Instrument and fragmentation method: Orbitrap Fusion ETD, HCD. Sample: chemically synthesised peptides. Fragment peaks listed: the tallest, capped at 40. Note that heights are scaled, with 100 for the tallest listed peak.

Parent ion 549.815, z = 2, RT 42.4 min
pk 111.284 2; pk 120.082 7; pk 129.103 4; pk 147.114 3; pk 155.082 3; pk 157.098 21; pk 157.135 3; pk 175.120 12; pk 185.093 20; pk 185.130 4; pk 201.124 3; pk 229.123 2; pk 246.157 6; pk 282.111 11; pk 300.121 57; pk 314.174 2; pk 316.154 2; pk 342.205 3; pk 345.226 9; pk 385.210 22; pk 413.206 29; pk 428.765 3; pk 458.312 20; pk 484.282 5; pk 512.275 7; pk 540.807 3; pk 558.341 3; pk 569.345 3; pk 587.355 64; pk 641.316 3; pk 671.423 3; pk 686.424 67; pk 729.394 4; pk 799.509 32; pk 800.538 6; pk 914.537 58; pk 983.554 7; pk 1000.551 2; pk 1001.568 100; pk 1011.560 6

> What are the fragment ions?
175.120  y1
246.157  y2
345.226  y3
458.312  y4
587.355  y5
686.424  y6
799.509  y7
914.537  y8
1001.568  y9
185.093  b2
300.121  b3
413.206  b4
512.275  b5
641.316  b6
569.345  y5-H2O
983.554  y9-H2O
282.111  b3-H2O
157.098  a2
385.210  a4
484.282  a5
540.807  precursor-H2O++
201.124  int(DL-CO)
229.123  int(DL)
316.154  int(SDL)
342.205  int(LVE)

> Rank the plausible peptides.
* PSDLVELVAR - high

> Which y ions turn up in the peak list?
y1, y2, y3, y4, y5, y6, y7, y8 and y9.